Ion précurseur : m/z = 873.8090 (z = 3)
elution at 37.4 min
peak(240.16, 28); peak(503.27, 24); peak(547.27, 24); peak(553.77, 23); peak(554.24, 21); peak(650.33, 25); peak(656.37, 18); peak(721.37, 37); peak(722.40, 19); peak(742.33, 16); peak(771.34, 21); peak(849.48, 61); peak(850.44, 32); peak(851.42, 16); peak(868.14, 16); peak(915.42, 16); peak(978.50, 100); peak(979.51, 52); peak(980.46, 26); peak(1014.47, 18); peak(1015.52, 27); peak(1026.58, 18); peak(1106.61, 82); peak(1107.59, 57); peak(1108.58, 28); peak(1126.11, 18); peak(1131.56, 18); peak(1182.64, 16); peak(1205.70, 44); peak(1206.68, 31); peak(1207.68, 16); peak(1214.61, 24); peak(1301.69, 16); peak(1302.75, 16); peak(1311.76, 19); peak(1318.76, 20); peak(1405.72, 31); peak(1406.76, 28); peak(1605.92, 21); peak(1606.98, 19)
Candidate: KQLGQSEGSVSLSLVKEQAFGGLTR [0.99]
Calculated monoisotopic mass: 2618.4028 Da
Mass error: +0.9 ppm
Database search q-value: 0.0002
Protein's organism: Homo sapiens
Neutral mass: 2618.405 Da
Fragment ions: y5 at 503.27, y6 at 650.33, y7 at 721.37, y8 at 849.48, y9 at 978.50, y10 at 1106.61, y10 2+ at 553.77, y11 at 1205.70, y12 at 1318.76, y13 at 1405.72, y15 at 1605.92, b7 at 771.34, b9 at 915.42, b10 at 1014.47, b12 at 1214.61, b13 at 1301.69, b2-NH3 at 240.16, prec-H2O 3+ at 868.14, y7 isotope at 722.40, y8 isotope at 850.44, y9 isotope at 979.51, y10 isotope at 1107.59, y11 isotope at 1206.68, b13 isotope at 1302.75, y13 isotope at 1406.76, y15 isotope at 1606.98

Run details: The analysed material came from Homo sapiens. The sample: strain: HEK293A; material: cells; genotype: co-transfected NTD-RRP1B and CTD-PP1g split TurboID; treatment: biotin labeling; time: 4 h biotin labeling; extract: streptavidin affinity purification, on-bead digestion. Proteolysis: trypsin. Spectra from LTQ Orbitrap, fragmentation method HCD. Fragments were measured at unit resolution, so match them within 0.5 m/z.